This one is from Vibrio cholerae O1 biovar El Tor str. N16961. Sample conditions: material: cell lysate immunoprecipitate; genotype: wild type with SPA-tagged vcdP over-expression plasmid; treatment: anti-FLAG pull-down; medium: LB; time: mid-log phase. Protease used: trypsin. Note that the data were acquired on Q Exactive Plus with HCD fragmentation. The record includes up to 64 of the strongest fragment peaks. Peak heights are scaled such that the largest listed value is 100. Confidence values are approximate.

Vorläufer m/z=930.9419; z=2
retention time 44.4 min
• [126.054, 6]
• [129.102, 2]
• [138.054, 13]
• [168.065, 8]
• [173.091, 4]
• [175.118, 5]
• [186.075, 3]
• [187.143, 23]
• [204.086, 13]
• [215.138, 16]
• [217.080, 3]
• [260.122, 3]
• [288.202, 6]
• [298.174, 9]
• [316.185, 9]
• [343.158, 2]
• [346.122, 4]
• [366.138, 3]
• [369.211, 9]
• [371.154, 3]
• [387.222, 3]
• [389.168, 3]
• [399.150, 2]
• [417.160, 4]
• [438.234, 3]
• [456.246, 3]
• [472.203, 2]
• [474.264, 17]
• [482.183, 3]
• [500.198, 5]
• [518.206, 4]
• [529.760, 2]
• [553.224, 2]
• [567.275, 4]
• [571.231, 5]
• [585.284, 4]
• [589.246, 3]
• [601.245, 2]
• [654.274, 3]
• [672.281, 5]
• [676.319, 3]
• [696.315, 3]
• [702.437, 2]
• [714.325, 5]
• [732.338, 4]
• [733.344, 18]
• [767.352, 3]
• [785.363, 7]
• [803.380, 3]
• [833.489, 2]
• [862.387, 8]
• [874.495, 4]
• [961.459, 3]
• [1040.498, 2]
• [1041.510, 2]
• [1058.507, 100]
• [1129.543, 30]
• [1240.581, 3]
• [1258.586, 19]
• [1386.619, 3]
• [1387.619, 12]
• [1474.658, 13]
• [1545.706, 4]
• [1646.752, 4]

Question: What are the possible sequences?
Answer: TITASEEAPVEGSDGEIR
Confidence in the match: 0.99

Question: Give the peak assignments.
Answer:
ion	m/z
y10	1058.507
y11	1129.543
a2	187.143
y12	1258.586
y7	733.344
b2	215.138
y14	1474.658
b14	1387.619
b4-H2O	369.211
b3	316.185
b3-H2O	298.174
y8	862.387
b8-H2O	785.363
y2	288.202
b7-H2O	714.325
y1	175.118
SEE internal	346.122
y15	1545.706
y16	1646.752
ASEE internal	417.160
b6-H2O	585.284
TA internal	173.091
b7	732.338
b4	387.222
SE internal	217.080
b8	803.380
b5-H2O	456.246
y9	961.459
TAS internal	260.122
y12-H2O	1240.581
y6	676.319
TASE internal	389.168
y10-H2O iso1	1041.510
y10-H2O	1040.498
y10++	529.760

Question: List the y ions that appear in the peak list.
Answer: y1, y2, y6, y7, y8, y9, y10, y11, y12, y14, y15 and y16.

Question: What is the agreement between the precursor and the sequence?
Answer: The calculated m/z is 930.9447, so the error is -3.0 ppm.

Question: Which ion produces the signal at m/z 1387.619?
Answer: Peak at m/z 1387.619, assigned b14: the first 14 residues (TITASEEAPVEGSD), charge 1+.

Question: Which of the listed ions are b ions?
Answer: b2, b3, b4, b7, b8 and b14.